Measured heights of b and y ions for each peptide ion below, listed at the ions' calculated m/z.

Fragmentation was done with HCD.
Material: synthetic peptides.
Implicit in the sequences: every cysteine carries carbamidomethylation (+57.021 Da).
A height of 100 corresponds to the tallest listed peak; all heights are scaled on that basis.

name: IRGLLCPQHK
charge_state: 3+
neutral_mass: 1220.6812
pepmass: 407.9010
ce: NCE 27
mz: [147.113, 220.653, 255.145, 270.192, 277.195, 284.172, 327.214, 335.160, 357.210, 412.230, 440.298, 509.283, 553.382, 669.314, 713.413, 782.398, 938.524]
height: [5, 2, 14, 2, 5, 30, 3, 7, 2, 4, 50, 91, 100, 15, 10, 1, 3]
ion: ["y_1", "b_4++", "y_4++", "b_2", "b_5++", "y_2", "b_3", "y_5++", "b_6++", "y_3", "b_4", "y_4", "b_5", "y_5", "b_6", "y_6", "b_8"]

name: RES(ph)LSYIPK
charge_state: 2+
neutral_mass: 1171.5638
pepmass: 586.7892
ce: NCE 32
mz: [147.113, 244.166, 286.151, 357.250, 453.149, 566.233, 653.265, 816.329, 929.413]
height: [12, 100, 4, 4, 1, 1, 4, 10, 30]
ion: ["y_1", "y_2", "b_2", "y_3", "b_3", "b_4", "b_5", "b_6", "b_7"]

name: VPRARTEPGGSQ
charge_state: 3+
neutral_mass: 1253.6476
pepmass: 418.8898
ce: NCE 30
mz: [147.076, 234.108, 341.211, 405.733, 454.259, 482.770, 511.281, 554.797]
height: [25, 5, 1, 31, 2, 25, 100, 85]
ion: ["y_1", "y_2", "b_6++", "b_7++", "b_8++", "b_9++", "b_10++", "b_11++"]

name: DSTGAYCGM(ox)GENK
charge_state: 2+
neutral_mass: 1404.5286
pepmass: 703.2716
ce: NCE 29
mz: [147.113, 203.066, 261.156, 304.114, 361.135, 432.173, 447.220, 487.689, 523.208, 594.255, 595.236, 602.242, 645.758, 651.277, 811.307, 974.371, 1045.408, 1102.429, 1203.477]
height: [12, 10, 23, 6, 14, 23, 17, 21, 10, 7, 9, 24, 8, 60, 86, 100, 28, 61, 10]
ion: ["y_1", "b_2", "y_2", "b_3", "b_4", "b_5", "y_4", "y_8++", "y_9++", "y_5", "b_6", "y_11++", "y_12++", "y_6", "y_7", "y_8", "y_9", "y_10", "y_11"]

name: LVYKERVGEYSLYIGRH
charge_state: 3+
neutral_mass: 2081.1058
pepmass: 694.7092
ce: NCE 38
mz: [156.077, 213.160, 241.645, 312.178, 323.177, 369.199, 482.283, 537.801, 633.361, 645.347, 647.333, 662.848, 725.383, 758.431, 789.905, 845.463, 853.952, 935.484, 985.018, 1008.526, 1074.594, 1137.569, 1194.590, 1293.659, 1324.690]
height: [100, 57, 2, 5, 7, 55, 64, 2, 2, 80, 5, 2, 14, 27, 18, 39, 36, 89, 11, 18, 7, 2, 16, 9, 2]
ion: ["y_1", "b_2", "y_4++", "y_2", "y_5++", "y_3", "y_4", "b_9++", "b_5", "y_5", "y_11++", "b_11++", "y_12++", "y_6", "y_13++", "y_7", "y_14++", "y_15++", "y_16++", "y_8", "b_9", "y_9", "y_10", "y_11", "b_11"]

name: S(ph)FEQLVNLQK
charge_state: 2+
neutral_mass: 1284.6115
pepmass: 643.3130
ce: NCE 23
mz: [147.113, 275.171, 315.074, 388.255, 421.758, 444.117, 486.280, 502.298, 559.814, 572.175, 601.367, 685.259, 714.451, 784.328, 842.509, 971.552, 1011.455, 1118.620, 1139.513]
height: [26, 19, 16, 19, 9, 25, 9, 96, 5, 19, 80, 22, 58, 9, 100, 25, 5, 3, 5]
ion: ["y_1", "y_2", "b_2", "y_3", "y_7++", "b_3", "y_8++", "y_4", "y_9++", "b_4", "y_5", "b_5", "y_6", "b_6", "y_7", "y_8", "b_8", "y_9", "b_9"]

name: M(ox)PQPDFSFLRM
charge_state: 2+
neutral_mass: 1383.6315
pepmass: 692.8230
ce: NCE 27
mz: [245.095, 306.159, 373.154, 506.750, 566.312, 570.779, 618.298, 619.305, 653.344, 800.412, 915.439, 1012.492, 1140.551, 1237.603]
height: [14, 6, 27, 7, 5, 4, 4, 6, 12, 9, 4, 100, 9, 5]
ion: ["b_2", "y_2", "b_3", "y_8++", "y_4", "y_9++", "b_10++", "y_10++", "y_5", "y_6", "y_7", "y_8", "y_9", "y_10"]

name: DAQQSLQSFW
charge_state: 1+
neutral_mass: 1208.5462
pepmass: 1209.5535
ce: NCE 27
mz: [187.071, 205.097, 315.130, 352.166, 443.188, 530.221, 567.256, 643.305, 680.340, 767.372, 771.363, 858.395, 895.431, 1005.464, 1023.489]
height: [10, 17, 47, 22, 65, 100, 33, 73, 14, 6, 41, 54, 7, 21, 4]
ion: ["b_2", "y_1", "b_3", "y_2", "b_4", "b_5", "y_4", "b_6", "y_5", "y_6", "b_7", "b_8", "y_7", "b_9", "y_8"]

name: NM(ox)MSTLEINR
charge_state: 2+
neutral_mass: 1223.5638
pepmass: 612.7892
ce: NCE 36
mz: [175.119, 262.086, 289.162, 393.126, 402.246, 531.289, 644.373, 745.420, 832.452, 963.493]
height: [32, 41, 13, 6, 28, 34, 34, 38, 100, 43]
ion: ["y_1", "b_2", "y_2", "b_3", "y_3", "y_4", "y_5", "y_6", "y_7", "y_8"]

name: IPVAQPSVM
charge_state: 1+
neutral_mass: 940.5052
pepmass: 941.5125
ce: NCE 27
mz: [211.144, 249.127, 310.213, 336.159, 381.250, 433.212, 509.308, 561.270, 606.361, 632.307, 693.393, 792.461, 828.428]
height: [8, 4, 9, 2, 17, 55, 100, 9, 4, 3, 7, 17, 10]
ion: ["b_2", "y_2", "b_3", "y_3", "b_4", "y_4", "b_5", "y_5", "b_6", "y_6", "b_7", "b_8", "y_8"]

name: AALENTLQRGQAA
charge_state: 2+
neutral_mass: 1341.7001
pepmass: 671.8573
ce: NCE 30
mz: [143.081, 161.092, 256.166, 289.151, 346.172, 385.208, 499.251, 502.273, 527.786, 591.815, 600.299, 600.820, 627.333, 630.332, 713.383, 743.416, 841.441, 844.464, 958.506, 997.543, 1054.564, 1087.549, 1182.623, 1200.633]
height: [27, 20, 63, 3, 4, 32, 5, 46, 10, 19, 10, 7, 9, 68, 3, 71, 3, 51, 100, 16, 9, 62, 12, 11]
ion: ["b_2", "y_2", "b_3", "y_3", "y_4", "b_4", "b_5", "y_5", "b_10++", "b_11++", "b_6", "y_11++", "b_12++", "y_6", "b_7", "y_7", "b_8", "y_8", "y_9", "b_9", "b_10", "y_10", "b_11", "y_11"]

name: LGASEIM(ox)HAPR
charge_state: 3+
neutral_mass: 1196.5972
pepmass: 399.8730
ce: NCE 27
mz: [171.113, 175.119, 240.638, 242.150, 272.172, 314.155, 343.209, 370.697, 435.219, 458.225, 478.735, 480.268, 514.253, 542.764, 627.303, 740.387, 869.430, 956.462]
height: [17, 3, 2, 6, 18, 3, 15, 8, 5, 2, 30, 20, 29, 100, 14, 8, 3, 4]
ion: ["b_2", "y_1", "y_4++", "b_3", "y_2", "y_5++", "y_3", "y_6++", "y_7++", "b_5", "y_8++", "y_4", "y_9++", "y_10++", "y_5", "y_6", "y_7", "y_8"]